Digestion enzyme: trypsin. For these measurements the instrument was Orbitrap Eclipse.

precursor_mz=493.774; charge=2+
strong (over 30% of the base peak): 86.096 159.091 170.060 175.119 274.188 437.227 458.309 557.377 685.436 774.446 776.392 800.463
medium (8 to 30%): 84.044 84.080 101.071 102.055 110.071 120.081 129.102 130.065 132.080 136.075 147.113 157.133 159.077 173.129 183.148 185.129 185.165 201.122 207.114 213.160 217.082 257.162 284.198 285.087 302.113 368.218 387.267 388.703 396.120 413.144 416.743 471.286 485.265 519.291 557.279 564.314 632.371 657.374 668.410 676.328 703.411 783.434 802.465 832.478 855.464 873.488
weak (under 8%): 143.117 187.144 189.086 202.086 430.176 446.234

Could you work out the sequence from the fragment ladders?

The precursor ion at m/z 493.774 carries charge 2+, so its neutral mass is 985.533 Da.

Beginning at water plus a proton (19.018), read the y ions from the C-terminus:
y1 175.119: +156.101 = R
y2 274.188: +99.069 = V
y3 387.267: +113.079 = L/I
y4 458.309: +71.042 = A
y5 557.377: +99.068 = V
y6 685.436: +128.059 = Q
y7 800.463: +115.027 = D
Final y -> MH+: 186.08 = W

b ladder as read from the N-terminus, with a proton (1.007) as the base:
b2 302.113: +301.106 = tentatively D + W, order unknown
b3 430.176: +128.063 = Q

Peptide matched to the spectrum: WDQVALVR, computed mass 985.535 Da. The mass differences alone cannot distinguish L from I.

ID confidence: 99%
Fragment assignments:
m/z 84.044: immonium Q-NH3
m/z 86.096: immonium L/I
m/z 101.071: immonium Q
m/z 157.133: internal-AL-CO
m/z 159.091: immonium W
m/z 175.119: y1
m/z 185.129: internal-AL
m/z 257.162: y2-NH3
m/z 274.188: y2
m/z 302.113: b2
m/z 387.267: y3
m/z 413.144: b3-NH3
m/z 430.176: b3
m/z 458.309: y4
m/z 485.265: prec-NH3^2
m/z 557.377: y5
m/z 668.410: y6-NH3
m/z 685.436: y6
m/z 783.434: y7-NH3
m/z 800.463: y7
Likely interfering peptide: VLAAISGLSR/2 at m/z 493.80, with b2 213.160, b3 284.198, y5 519.291, y6 632.371, y7 703.411, y8 774.446